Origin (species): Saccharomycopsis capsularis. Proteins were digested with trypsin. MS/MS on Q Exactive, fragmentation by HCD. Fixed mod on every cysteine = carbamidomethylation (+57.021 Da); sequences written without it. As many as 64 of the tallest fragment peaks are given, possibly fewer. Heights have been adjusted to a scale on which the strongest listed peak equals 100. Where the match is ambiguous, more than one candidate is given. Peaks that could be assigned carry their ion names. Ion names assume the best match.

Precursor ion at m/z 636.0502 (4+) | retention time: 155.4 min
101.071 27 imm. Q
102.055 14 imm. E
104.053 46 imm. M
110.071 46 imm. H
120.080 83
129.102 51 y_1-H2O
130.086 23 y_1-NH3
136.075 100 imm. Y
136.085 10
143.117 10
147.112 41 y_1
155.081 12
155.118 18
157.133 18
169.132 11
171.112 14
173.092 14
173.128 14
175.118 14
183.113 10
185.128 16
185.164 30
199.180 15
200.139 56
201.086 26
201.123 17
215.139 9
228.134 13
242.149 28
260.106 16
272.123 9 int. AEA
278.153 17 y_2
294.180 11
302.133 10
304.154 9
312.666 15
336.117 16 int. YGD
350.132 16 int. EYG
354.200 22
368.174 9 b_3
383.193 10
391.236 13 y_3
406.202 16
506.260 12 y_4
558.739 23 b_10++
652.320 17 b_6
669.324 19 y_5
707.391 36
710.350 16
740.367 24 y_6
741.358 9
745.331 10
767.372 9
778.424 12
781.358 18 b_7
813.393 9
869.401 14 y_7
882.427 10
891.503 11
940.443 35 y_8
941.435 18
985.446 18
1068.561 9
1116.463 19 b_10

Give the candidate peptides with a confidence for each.
MVHNGIEYGDMQLIAEAYDIMK
Assignment confidence: firm

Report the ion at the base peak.
The peak at m/z 136.075 comes from imm. Y, that is, the immonium ion of tyrosine.

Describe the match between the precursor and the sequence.
The theoretical m/z is 636.0510, which gives an error of -1.3 ppm.